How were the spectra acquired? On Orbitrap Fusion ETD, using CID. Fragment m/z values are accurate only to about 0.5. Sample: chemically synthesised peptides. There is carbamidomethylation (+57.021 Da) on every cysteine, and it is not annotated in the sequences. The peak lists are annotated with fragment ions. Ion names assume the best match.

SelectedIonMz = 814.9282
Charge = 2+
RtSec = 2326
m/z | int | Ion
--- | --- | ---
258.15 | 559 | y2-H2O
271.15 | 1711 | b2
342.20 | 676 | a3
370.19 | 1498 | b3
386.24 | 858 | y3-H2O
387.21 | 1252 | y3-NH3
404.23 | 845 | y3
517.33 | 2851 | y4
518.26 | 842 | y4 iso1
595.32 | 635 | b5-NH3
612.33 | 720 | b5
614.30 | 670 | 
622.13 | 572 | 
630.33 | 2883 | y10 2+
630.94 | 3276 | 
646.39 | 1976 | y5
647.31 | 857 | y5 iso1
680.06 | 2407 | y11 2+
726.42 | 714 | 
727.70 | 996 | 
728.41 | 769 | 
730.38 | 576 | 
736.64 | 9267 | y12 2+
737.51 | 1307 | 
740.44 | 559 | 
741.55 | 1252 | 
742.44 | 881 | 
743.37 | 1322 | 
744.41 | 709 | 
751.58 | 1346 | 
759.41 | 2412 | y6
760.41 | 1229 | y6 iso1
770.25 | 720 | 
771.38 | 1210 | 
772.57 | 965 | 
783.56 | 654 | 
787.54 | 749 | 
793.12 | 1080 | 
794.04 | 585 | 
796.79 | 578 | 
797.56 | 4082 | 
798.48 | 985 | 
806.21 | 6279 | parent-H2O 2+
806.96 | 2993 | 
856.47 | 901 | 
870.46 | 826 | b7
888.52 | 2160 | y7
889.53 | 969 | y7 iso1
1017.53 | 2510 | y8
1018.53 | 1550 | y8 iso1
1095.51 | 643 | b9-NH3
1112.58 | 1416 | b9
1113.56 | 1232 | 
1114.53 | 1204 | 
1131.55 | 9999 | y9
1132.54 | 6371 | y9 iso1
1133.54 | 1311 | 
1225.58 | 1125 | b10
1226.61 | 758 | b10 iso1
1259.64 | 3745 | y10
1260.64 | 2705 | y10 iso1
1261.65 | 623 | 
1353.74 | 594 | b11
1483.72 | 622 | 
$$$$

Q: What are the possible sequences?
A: (ac)-DLVKNEELEIQEK (85%); or anything else (15%)